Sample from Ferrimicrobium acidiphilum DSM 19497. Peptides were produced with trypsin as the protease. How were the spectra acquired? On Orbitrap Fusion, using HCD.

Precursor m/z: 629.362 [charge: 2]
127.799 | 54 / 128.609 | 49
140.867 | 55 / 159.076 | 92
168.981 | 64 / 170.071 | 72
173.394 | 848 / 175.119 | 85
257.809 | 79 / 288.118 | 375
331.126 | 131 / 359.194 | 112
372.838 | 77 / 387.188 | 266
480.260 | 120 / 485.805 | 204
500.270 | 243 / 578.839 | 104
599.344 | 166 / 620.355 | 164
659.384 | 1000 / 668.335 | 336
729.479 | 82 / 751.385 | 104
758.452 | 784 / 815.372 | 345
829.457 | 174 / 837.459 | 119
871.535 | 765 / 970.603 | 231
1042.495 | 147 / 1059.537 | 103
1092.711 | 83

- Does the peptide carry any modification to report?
  The answer is no.

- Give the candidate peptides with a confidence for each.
    TGEVLVGEVAKR [high]

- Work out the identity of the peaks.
  m/z 159.076: b2
m/z 175.119: y1
m/z 288.118: b3
m/z 359.194: a4
m/z 387.188: b4
m/z 485.805: y9++
m/z 500.270: b5
m/z 578.839: y11++
m/z 599.344: b6
m/z 620.355: precursor-H2O++
m/z 659.384: y6
m/z 758.452: y7
m/z 871.535: y8
m/z 970.603: y9
Probable second peptide in the scan: SENLM[+15.9949]STSFAR/2 at m/z 629.79, with b3 331.126, y4 480.260, y6 668.335, y7 815.372, y9 1042.495